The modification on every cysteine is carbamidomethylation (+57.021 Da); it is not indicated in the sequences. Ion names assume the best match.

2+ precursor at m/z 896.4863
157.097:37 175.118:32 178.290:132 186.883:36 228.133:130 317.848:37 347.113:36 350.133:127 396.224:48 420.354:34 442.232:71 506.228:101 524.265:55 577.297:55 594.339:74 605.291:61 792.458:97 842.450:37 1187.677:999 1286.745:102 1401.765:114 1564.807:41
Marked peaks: y6 (792.458), y10 (1187.677), y10++ (594.339), y11 +V (1286.745), y12 +D (1401.765), b2 +GV (157.097), b3 +A (228.133), b5 +YD (506.228), b6 +V (605.291), a6 (577.297), int(AYD) (350.133), int(PNAI) (396.224)
Best match: GVAYDVPNAIFLEQKK (0.90)
Modified residues: none
Molecular formula: C83H130N20O24
Monoisotopic mass: 1790.9567 Da
Share of listed intensity explained: 79%
Bond coverage: 6 of 15
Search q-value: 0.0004
Organism: Mus musculus
Measured neutral mass: 1790.958 Da
Order not fixed by the main ion series: G1-V2, P7-I10, F11-K16

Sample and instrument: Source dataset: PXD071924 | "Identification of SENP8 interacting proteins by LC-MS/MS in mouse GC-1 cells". Species sampled: Mus musculus. The proteins underwent trypsin digestion. What were the spectra measured on? Orbitrap Fusion Lumos. Processing: isotope clusters collapsed and converted to charge 1; other peaks left as measured.